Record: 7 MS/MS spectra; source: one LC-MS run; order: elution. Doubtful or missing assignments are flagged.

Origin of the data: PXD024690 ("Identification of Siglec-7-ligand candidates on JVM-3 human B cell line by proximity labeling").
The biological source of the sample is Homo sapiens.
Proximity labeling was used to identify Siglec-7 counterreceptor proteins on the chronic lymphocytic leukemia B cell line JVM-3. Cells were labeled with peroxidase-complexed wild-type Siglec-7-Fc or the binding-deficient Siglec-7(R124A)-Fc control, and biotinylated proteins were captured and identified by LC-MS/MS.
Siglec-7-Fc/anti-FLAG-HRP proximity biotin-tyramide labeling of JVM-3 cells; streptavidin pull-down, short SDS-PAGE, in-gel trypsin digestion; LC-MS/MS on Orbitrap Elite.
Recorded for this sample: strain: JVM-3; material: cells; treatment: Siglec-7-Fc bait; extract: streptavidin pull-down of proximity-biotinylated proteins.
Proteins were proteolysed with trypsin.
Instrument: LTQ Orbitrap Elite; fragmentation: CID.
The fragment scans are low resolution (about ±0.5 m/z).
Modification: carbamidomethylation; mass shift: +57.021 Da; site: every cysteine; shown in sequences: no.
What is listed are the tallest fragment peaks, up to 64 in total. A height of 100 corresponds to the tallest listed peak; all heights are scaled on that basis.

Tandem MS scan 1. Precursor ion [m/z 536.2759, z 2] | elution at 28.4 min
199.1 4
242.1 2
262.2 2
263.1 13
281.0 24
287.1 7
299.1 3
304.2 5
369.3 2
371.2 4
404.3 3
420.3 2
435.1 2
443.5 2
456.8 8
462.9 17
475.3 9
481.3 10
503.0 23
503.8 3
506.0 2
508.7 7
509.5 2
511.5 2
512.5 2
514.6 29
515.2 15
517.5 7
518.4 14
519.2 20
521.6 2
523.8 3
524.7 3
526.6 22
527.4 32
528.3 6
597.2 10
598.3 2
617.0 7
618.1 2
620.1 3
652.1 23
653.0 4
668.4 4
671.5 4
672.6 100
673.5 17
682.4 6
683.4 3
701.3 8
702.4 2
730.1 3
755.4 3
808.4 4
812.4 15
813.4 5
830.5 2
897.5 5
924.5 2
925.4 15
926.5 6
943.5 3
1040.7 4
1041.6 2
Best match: (fo)-GREPEASGLK
Reliability: 75%
Also possible: none in contention
Peak assignments: 527.4 = precursor-H2O++ | 925.4 = b9+ | 812.4 = b8+ | 597.2 = b5+ | 475.3 = y5+ | 701.3 = y7+ | 926.5 = b9+ isotope | 668.4 = b6+ | 371.2 = b3+ | 404.3 = y4+ | 755.4 = b7+ | 598.3 = b5+ isotope | 830.5 = y8+ | 702.4 = y7+ isotope

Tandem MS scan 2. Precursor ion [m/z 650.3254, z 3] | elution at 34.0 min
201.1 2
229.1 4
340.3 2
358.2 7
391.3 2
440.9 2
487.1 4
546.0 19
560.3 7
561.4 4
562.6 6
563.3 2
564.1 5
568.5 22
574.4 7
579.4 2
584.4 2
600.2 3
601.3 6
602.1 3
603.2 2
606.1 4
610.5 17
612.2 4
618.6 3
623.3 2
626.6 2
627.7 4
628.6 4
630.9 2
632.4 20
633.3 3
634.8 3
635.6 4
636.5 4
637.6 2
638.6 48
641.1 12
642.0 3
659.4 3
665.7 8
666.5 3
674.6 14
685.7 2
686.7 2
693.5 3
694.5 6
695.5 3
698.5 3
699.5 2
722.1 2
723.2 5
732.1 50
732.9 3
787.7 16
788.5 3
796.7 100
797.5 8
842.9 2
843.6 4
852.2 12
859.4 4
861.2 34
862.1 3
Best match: (fo)-SLEEDQEPIVSHQKPGK
Reliability: 60%
Also possible: S(fo)LEEDQEPIVSHQKPGK 25%
The peaks do not settle the modification site.
From protein: Elongin-A (ELOA, Q14241)
Peak assignments, taking the likeliest candidate: 796.7 = y14++ | 732.1 = y13++ | 861.2 = y15++ | 568.5 = y15-H2O+++ | 546.0 = y10++ | 610.5 = y11++ | 787.7 = y14-H2O++ | 674.6 = y12++ | 852.2 = y15-H2O++ | 358.2 = b3+ | 694.5 = y6+ | 487.1 = b4+ | 229.1 = b2+ | 859.4 = b7+ | 695.5 = y6+ isotope | 440.9 = y8++

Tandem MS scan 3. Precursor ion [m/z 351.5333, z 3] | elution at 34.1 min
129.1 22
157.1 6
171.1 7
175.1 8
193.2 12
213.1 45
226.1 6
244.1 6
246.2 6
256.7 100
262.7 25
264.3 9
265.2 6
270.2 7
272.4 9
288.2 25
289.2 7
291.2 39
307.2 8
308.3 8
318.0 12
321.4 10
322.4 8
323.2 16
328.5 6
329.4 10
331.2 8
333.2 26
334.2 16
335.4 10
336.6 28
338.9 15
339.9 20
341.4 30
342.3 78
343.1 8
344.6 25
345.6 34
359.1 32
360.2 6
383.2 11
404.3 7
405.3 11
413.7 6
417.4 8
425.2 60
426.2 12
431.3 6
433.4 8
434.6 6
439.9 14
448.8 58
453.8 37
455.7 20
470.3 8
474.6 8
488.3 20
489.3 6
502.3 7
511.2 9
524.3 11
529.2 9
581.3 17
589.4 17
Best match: (fo)-KSDLGVHLR
Reliability: 85%
Also possible: none in contention
Calculated mass: 1051.5774 Da
Precursor mass error: +0.6 ppm
Backbone bonds with an ion: 8 of 8
From protein: Transcriptional repressor CTCF (CTCF, P49711)
Peak assignments: 425.2 = y3+ | 448.8 = y8++ | 213.1 = y3++ | 291.2 = y5++ | 345.6 = precursor-H2O+++ | 359.1 = b3+ | 262.7 = y4++ | 288.2 = y2+ | 129.1 = a1+ | 581.3 = y5+ | 439.9 = b8++ or y8-H2O++ | 426.2 = y3+ isotope | 405.3 = y7++ | 524.3 = y4+ | 383.2 = b7++ | 529.2 = b5+ | 175.1 = y1+ | 331.2 = a3+ | 270.2 = y2-H2O+ | 244.1 = b2+ | 360.2 = b3+ isotope | 226.1 = b2-H2O+

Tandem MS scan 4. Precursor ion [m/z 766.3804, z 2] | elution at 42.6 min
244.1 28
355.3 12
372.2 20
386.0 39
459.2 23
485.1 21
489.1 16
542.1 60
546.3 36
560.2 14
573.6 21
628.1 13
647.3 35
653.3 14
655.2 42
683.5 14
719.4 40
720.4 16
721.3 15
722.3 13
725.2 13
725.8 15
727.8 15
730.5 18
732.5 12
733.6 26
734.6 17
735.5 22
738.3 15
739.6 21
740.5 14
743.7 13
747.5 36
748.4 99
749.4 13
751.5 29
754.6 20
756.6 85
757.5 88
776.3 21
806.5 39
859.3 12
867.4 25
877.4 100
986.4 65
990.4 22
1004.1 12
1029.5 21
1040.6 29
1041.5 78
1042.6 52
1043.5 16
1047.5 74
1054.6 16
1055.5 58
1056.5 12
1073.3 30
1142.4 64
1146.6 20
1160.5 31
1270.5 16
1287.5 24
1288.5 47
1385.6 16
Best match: (fo)-EEVVGLTETSSQPK
Reliability: 90%
Also possible: none in contention
Calculated mass: 1530.7413 Da
Precursor mass error: +3.2 ppm
Backbone bonds with an ion: 11 of 13
From protein: B-lymphocyte antigen CD20 (MS4A1, P11836)
Peak assignments: 877.4 = y8+ | 757.5 = precursor-H2O++ | 1047.5 = y10+ | 986.4 = b9+ | 542.1 = b5+ | 1288.5 = b12+ | 655.2 = b6+ | 386.0 = b3+ | 546.3 = y5+ | 647.3 = y6+ | 1160.5 = b11+ | 1073.3 = b10+ | 244.1 = y2+ | 867.4 = b8-H2O+ | 459.2 = y4+ | 990.4 = y9+ | 485.1 = b4+ | 776.3 = y7+ | 1146.6 = y11+ | 372.2 = y3+ | 1385.6 = b13+ | 1270.5 = b12-H2O+ | 738.3 = b7-H2O+ | 859.3 = y8-H2O+

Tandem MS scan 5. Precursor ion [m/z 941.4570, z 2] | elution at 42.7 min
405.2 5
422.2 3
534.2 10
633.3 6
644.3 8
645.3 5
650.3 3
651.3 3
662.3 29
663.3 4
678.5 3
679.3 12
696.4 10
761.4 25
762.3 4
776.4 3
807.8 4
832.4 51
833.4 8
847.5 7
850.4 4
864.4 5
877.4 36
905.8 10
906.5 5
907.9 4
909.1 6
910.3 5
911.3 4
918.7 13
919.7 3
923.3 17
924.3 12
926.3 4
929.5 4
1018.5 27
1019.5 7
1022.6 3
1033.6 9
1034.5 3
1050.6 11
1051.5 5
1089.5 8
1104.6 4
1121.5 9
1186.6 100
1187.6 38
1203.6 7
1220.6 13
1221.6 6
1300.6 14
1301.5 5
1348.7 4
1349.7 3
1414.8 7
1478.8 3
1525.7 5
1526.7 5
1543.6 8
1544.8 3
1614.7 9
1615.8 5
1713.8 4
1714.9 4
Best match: APVAT(fo)NNPAWAVQEETR
Reliability: 90%
Also possible: none in contention
Calculated mass: 1880.9017 Da
Precursor mass error: -1.2 ppm
Backbone bonds with an ion: 14 of 16
From protein: Sialic acid-binding Ig-like lectin 7 (SIGLEC7, Q9Y286)
Peak assignments: 1186.6 = y10+ | 832.4 = y7+ | 1187.6 = y10+ isotope | 662.3 = y5+ | 1018.5 = y8+ | 761.4 = y6+ | 1300.6 = y11+ | 1220.6 = b12+ | 679.3 = b7-NH3+ | 1050.6 = b10+ | 905.8 = y16++ | 534.2 = y4+ | 696.4 = b7+ | 1614.7 = y14+ | 1033.6 = b10-NH3+ | 1121.5 = b11+ | 1543.6 = y13+ | 644.3 = y5-H2O+ | 833.4 = y7+ isotope | 1089.5 = y9+ | 1414.8 = y12+ | 1019.5 = y8+ isotope | 847.5 = b9-NH3+ | 1203.6 = b12-NH3+ | 1221.6 = b12+ isotope | 864.4 = b9+ | 405.2 = y3+ | 1051.5 = b10+ isotope | 1525.7 = y13-H2O+ | 1301.5 = y11+ isotope | 1615.8 = y14+ isotope | 663.3 = y5+ isotope | 1714.9 = y15+ isotope | 807.8 = y14++ | 1713.8 = y15+ | 1348.7 = b13+ | 1104.6 = b11-NH3+ | 762.3 = y6+ isotope | 1349.7 = b13+ isotope | 1022.6 = a10+ | 776.4 = b8-NH3+ | 1544.8 = y13+ isotope | 1034.5 = b10-NH3+ isotope

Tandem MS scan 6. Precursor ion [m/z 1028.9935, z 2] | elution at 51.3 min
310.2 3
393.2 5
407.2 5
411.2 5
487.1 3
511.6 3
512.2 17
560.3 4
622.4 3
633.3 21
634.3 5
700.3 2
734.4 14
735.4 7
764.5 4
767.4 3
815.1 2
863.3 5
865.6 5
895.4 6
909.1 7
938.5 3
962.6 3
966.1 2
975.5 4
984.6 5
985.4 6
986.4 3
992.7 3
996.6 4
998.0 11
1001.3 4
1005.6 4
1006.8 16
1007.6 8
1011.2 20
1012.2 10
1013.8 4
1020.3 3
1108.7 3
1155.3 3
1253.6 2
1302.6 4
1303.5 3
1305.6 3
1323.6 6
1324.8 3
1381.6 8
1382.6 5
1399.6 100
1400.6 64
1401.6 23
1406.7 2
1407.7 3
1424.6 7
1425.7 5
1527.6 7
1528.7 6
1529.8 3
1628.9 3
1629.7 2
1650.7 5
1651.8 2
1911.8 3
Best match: (fo)-VLSTTKPFEYETPEMEK
Reliability: 85%
Also possible: none in contention
Calculated mass: 2055.9711 Da
Precursor mass error: +0.7 ppm
Backbone bonds with an ion: 11 of 16
From protein: Gamma-interferon-inducible protein 16 (IFI16, Q16666)
Peak assignments: 1399.6 = y11+ | 1400.6 = y11+ isotope | 633.3 = y5+ | 512.2 = b5-H2O+ | 734.4 = y6+ | 1381.6 = y11-H2O+ | 735.4 = y6+ isotope | 1424.6 = b12+ | 909.1 = y15++ | 1527.6 = y12+ | 1528.7 = y12+ isotope | 1323.6 = b11+ | 1425.7 = b12+ isotope | 634.3 = y5+ isotope | 411.2 = b4-H2O+ | 863.3 = y7+ | 407.2 = y3+ | 865.6 = y14++ | 1650.7 = b14+ | 764.5 = y12++ | 1302.6 = y10+ | 1324.8 = b11+ isotope | 1305.6 = b11-H2O+ | 310.2 = b3-H2O+ | 1303.5 = y10+ isotope | 1155.3 = y9+ | 1407.7 = b12-NH3+ | 700.3 = y11++ | 1651.8 = b14+ isotope | 815.1 = y13++ | 1406.7 = b12-H2O+

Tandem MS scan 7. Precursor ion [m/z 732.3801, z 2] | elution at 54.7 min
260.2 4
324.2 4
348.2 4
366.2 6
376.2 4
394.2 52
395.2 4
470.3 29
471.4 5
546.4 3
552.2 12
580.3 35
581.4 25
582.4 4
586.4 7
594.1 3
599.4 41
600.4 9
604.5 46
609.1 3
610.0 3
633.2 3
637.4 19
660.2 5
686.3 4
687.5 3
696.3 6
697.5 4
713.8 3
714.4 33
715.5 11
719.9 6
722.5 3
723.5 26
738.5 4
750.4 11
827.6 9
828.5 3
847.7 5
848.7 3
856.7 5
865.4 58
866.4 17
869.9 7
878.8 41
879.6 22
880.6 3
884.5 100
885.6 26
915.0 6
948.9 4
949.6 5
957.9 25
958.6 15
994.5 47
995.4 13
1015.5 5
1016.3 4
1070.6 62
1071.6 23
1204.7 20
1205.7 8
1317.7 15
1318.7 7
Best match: (fo)-VEHWGLDEPLLK
Reliability: 90%
Also possible: none in contention
Calculated mass: 1462.7456 Da
Precursor mass error: +0.0 ppm
Backbone bonds with an ion: 9 of 11
Peak assignments: 884.5 = y8+ | 1070.6 = y9+ | 865.4 = b7+ | 394.2 = b3+ | 994.5 = b8+ | 604.5 = y10++ | 599.4 = y5+ | 580.3 = b4+ | 714.4 = y6+ | 470.3 = y4+ | 723.5 = precursor-H2O++ | 885.6 = y8+ isotope | 1071.6 = y9+ isotope | 1204.7 = b10+ | 637.4 = b5+ | 866.4 = b7+ isotope | 1317.7 = b11+ | 995.4 = b8+ isotope | 552.2 = a4+ | 715.5 = y6+ isotope | 750.4 = b6+ | 827.6 = y7+ | 600.4 = y5+ isotope | 1205.7 = b10+ isotope | 366.2 = a3+ | 471.4 = y4+ isotope | 260.2 = y2+ | 395.2 = b3+ isotope | 376.2 = b3-H2O+ | 828.5 = y7+ isotope